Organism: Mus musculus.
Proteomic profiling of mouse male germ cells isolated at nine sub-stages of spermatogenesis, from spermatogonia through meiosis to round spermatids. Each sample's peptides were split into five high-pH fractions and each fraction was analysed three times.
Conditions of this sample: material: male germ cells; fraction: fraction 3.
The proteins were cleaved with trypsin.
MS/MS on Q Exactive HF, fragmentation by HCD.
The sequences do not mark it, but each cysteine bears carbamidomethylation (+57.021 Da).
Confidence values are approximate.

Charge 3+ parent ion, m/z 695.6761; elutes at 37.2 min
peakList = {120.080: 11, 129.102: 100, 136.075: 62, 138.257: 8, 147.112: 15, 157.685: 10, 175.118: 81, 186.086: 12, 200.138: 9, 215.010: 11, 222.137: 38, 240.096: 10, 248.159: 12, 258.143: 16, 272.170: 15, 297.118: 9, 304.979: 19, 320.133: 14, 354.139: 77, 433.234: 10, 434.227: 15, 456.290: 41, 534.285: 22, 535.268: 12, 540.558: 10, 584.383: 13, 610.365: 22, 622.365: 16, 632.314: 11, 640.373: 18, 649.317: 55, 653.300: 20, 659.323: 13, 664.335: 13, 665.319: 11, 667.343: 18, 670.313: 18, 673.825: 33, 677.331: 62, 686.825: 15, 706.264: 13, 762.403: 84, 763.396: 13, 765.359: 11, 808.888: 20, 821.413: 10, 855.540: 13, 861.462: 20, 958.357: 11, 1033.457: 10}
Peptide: KYTYNPNTNQVIDTNATK
Confidence: 0.90
Alternative assignments: none
Chemical formula: C90H141N25O32; Monoisotopic mass: 2084.0174 Da; Matched intensity: 35%; Bond coverage: 8 of 17; From protein: Retroelement silencing factor 1 (Resf1, Q5DTW7); Residues: 367-384; Neutral mass: 2084.006 Da; Residues the ladder does not order: K1-N5, P6-Q10, N15-A16
Explained peaks:
y1-H2O	129.10
y7	762.40
immonium Y	136.08
y6	649.32
y5	534.29
y8	861.46
b5-NH3	653.30
b5	670.31
y1	147.11
y2	248.16
y4	433.23